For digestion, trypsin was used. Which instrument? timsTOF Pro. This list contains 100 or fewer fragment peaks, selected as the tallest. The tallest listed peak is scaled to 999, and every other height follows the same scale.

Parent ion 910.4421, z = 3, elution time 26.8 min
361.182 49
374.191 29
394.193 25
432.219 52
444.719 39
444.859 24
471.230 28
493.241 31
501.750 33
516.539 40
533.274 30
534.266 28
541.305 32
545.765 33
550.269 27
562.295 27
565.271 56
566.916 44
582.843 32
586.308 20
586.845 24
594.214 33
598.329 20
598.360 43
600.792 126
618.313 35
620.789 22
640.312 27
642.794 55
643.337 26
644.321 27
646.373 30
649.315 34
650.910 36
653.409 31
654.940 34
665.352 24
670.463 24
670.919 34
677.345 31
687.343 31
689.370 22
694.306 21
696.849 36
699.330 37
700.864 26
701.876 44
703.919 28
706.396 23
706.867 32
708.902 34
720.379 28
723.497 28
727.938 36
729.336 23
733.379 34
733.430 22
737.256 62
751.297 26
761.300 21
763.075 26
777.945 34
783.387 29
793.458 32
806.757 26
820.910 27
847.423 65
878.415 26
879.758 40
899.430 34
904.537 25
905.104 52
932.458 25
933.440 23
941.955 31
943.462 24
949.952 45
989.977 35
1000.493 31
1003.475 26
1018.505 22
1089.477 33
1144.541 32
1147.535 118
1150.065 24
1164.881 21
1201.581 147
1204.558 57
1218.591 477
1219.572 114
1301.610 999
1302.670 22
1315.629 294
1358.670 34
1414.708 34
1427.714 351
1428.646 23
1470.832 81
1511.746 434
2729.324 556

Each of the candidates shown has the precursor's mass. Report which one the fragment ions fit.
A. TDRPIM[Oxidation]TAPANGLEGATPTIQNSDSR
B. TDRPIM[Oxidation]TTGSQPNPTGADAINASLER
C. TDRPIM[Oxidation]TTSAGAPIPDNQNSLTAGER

C (TDRPIM[Oxidation]TTSAGAPIPDNQNSLTAGER). Totals of matched b and y ions: 2 for A, 7 for B and 19 for C.

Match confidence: firm, 99%
Peak identities: 361.182 is y3, 432.219 is y4, 533.274 is y5, 733.379 is y7, 847.423 is y8, 1204.558 is y11, 1301.610 is y12, 1414.708 is y13, 1511.746 is y14, 899.430 is y18^2, 949.952 is y19^2, 1000.493 is y20^2, 932.458 is b8, 545.765 is b10^2, 1147.535 is b11, 1218.591 is b12, 1315.629 is b13, 820.910 is b16^2, 941.955 is b18^2, 642.794 is y12-NH3^2, 699.330 is y13-NH3^2, 783.387 is y15-NH3^2, 565.271 is b11-H2O^2, 600.792 is b12-H2O^2, 649.315 is b13-H2O^2, 933.440 is b18-NH3^2, 989.977 is b19-H2O^2, 2729.324 is precursor